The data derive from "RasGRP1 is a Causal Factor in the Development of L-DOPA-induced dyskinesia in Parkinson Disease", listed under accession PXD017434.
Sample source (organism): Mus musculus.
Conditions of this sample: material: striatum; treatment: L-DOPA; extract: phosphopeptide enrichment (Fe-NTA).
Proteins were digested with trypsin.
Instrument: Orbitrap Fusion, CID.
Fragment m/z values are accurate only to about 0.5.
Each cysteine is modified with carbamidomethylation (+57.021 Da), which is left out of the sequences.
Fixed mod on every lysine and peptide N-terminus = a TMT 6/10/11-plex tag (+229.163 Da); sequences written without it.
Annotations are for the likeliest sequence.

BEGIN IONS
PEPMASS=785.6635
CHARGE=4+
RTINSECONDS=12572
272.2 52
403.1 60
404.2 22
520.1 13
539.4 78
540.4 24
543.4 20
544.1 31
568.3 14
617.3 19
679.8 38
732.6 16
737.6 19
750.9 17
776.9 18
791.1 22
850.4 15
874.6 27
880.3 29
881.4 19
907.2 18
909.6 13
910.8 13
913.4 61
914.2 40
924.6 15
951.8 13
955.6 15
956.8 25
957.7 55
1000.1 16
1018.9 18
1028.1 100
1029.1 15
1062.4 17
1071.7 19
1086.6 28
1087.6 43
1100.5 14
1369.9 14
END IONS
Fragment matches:
272.2 → y2 +PR
403.1 → y3 +M
617.3 → y5 +DV
539.4 → b3 +IPV
1086.6 → b8
404.2 → y3+i
540.4 → b3+i
Candidates, best first: {"IPVPSS(ph)PVPIATIDLVQQQTEDVMPR": "45%", "IPVPS(ph)SPVPIATIDLVQQQTEDVMPR": "10%", "other": "45%"}